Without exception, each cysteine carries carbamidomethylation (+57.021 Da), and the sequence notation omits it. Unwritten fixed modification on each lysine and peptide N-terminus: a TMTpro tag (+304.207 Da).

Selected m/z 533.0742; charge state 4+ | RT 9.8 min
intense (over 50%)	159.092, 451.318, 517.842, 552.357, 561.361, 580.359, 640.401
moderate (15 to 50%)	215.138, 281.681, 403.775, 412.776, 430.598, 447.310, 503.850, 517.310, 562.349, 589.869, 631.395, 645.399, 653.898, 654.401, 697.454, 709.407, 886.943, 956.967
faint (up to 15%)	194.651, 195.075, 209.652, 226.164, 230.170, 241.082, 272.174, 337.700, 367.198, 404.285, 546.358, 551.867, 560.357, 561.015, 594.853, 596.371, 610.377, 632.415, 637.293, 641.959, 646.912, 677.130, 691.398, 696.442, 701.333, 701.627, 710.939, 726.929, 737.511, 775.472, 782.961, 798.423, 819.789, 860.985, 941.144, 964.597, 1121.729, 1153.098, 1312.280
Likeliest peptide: KSPLSWIEEK (99%)
PTMs: only the fixed ones | Formula: C80[13C]21H164N16[15N]6O26 | Calculated monoisotopic mass: 2128.2714 Da | Matched intensity: 54% | Protein: Biliverdin reductase A (BLVRA, P53004) | Order not fixed by the main ion series: P3-L4
Marked peaks: b5++ = 561.36, immonium W = 159.09, b5-H2O++ = 552.36, y2 = 580.36, b4++ = 517.84, y1 = 451.32, b6++ = 654.40, y3 = 709.41, b6-H2O++ = 645.40, b2-H2O++ = 403.78, b2++ = 412.78, y2-H2O = 562.35, y2-H2O++ = 281.68, y3-H2O = 691.40, b7++ = 710.94, b8++ = 775.47, b1 = 737.51, y1++ = 226.16, b5 = 1121.73

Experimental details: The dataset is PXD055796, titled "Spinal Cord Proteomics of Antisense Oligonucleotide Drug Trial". The sample was obtained from Homo sapiens. Conditions of this sample: run type: fraction series; material: spinal cord tissue; extract: high-pH reversed-phase peptide fraction; fraction: 24. The protease used was trypsin. Mass spectrometer Orbitrap Astral, fragmentation HCD.